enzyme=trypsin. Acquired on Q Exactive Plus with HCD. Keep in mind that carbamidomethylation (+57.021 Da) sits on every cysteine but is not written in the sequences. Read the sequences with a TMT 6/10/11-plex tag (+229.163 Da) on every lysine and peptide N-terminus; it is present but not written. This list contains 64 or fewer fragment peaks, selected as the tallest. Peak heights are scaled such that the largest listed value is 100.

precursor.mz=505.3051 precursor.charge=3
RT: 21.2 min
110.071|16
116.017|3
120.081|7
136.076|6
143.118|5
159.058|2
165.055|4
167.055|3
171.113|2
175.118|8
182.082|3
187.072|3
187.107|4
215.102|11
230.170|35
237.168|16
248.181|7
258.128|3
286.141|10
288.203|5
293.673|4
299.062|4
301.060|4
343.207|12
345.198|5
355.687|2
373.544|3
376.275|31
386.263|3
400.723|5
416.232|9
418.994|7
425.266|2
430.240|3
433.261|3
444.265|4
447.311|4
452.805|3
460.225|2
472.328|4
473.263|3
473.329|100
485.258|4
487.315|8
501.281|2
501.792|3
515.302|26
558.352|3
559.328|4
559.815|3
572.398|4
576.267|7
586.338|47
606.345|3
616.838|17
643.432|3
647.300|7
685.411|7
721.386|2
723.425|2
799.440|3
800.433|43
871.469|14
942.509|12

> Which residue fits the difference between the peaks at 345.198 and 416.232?
Observed 71.034, residue mass 71.037, matched to alanine (A).

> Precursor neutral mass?
The value is 1512.893 Da, the product of (m/z − 1.00728) and 3.

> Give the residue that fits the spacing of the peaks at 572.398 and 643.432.
Gap: 71.034 | Match: alanine (A) | Residue mass: 71.037

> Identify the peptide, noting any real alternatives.
#1 DAVAVDAAVPK - 99%

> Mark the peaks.
376.28 is y(1); 473.33 is y(2); 237.17 is y(2) 2+; 572.40 is y(3); 643.43 is y(4); 345.20 is b(1); 416.23 is b(2); 515.30 is b(3); 586.34 is b(4); 685.41 is b(5); 800.43 is b(6); 871.47 is b(7); 942.51 is b(8); 143.12 is int AV-CO; 171.11 is int AV; 187.07 is int DA; 187.11 is int VD-CO; 215.10 is int VD; 286.14 is int AVD; 230.17 is tag ion

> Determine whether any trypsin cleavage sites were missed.
None.

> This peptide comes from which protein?
Hydroxyacylglutathione hydrolase-like protein (HAGHL, Q5ZLY2), residues 24 to 34.

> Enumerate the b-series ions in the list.
b1, b2, b3, b4, b5, b6, b7 and b8.